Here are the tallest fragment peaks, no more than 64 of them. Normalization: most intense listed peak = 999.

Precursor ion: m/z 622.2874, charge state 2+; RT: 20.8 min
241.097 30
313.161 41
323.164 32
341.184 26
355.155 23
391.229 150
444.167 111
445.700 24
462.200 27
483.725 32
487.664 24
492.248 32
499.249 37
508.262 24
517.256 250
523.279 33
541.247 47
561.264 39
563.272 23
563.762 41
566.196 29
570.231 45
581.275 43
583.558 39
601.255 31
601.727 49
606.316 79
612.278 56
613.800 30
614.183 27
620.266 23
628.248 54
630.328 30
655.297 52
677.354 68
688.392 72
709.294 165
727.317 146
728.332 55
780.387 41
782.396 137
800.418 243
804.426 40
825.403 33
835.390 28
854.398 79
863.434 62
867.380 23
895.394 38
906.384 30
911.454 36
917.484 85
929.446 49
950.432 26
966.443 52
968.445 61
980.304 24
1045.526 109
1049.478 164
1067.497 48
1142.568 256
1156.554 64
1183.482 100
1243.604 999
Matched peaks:
355.155 internal QEP
444.167 b4
499.249 y6-18
517.256 y6
523.279 internal PSVPAA
628.248 b6
727.317 b7
782.396 y9-18
929.446 y10
966.443 b10
1049.478 b11-18
1067.497 b11
Best candidate: DAQEPSVPAATAS [confident, 99%]
Modifications: none
Elemental formula: C51H82N14O22
Mass error: -10.1 ppm
Matched intensity: 22%
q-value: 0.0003
Protein: CRAL-TRIO domain-containing protein (PDIGIT_LOCUS14380, A0A9W4UU41)
Neutral mass: 1242.560 Da
Order taken from the database: D1-Q3, P5-S6, P8-A10, A12-S13

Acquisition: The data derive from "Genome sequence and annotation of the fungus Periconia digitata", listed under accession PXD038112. Taxonomy: Periconia digitata. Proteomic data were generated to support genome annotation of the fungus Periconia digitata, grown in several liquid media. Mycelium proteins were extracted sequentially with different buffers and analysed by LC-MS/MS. Recorded for this sample: strain: Y3 (CNCM I-4278); material: mycelium. Protease: trypsin. Tandem mass spectra were obtained on timsTOF Pro.